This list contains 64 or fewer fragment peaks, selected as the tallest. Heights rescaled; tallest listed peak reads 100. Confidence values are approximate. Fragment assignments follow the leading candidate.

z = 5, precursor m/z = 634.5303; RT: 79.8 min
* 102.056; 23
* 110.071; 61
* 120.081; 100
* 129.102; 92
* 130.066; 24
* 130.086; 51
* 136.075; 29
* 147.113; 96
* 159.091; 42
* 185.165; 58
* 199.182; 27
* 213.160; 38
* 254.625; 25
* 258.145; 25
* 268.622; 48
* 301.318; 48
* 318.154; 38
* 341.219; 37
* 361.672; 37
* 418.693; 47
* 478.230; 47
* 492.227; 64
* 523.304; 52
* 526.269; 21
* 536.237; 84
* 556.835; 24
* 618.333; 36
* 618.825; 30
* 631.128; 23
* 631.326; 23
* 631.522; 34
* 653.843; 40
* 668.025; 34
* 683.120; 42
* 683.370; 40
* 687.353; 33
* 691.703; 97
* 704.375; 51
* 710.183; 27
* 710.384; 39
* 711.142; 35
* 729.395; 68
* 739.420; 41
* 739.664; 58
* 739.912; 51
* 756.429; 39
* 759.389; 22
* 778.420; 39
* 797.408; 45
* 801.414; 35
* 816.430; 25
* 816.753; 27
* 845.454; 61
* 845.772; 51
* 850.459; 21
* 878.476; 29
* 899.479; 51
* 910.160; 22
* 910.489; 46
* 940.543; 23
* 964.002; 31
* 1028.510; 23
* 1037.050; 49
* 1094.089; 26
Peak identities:
147.113 y1 +K
523.304 y10++
668.025 y18+++
1037.050 y19++ +A
691.703 y19+++
729.395 y20+++ +I
778.420 y21+++ +F
816.430 y22+++ +N
878.476 y24+++ +VS
536.237 b4
268.622 b4++
318.154 b5++ +V
361.672 b6++ +S
418.693 b7++ +N
492.227 b8++ +F
129.102 y1-H2O
130.086 y1-NH3
258.145 y2-H2O
130.066 y2-NH3++
756.429 y7-H2O
631.128 precursor-NH3^5
102.056 imm(E)
110.071 imm(H)
120.081 imm(F)
631.326 precursor-NH3^5 iso1
631.522 precursor-NH3^5 iso2
Peptide call: HFNHVSNFIASEIIRNEDISARASAIEK
Posterior probability: 0.90
Elemental formula: C138H218N42O44
Theoretical neutral mass: 3167.6112 Da
Bond coverage: 9 of 27
Observed mass: 3167.615 Da

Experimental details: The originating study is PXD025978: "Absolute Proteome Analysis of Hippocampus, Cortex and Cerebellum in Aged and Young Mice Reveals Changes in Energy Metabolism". Organism: Mus musculus. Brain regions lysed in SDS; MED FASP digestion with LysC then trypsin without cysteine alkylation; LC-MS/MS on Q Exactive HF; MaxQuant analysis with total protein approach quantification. Sample details: strain: C57BL/10J; extract: SDS lysate, MED FASP LysC and trypsin digest. Digestion: trypsin. For these measurements the instrument was Q Exactive HF and fragmentation was done by HCD.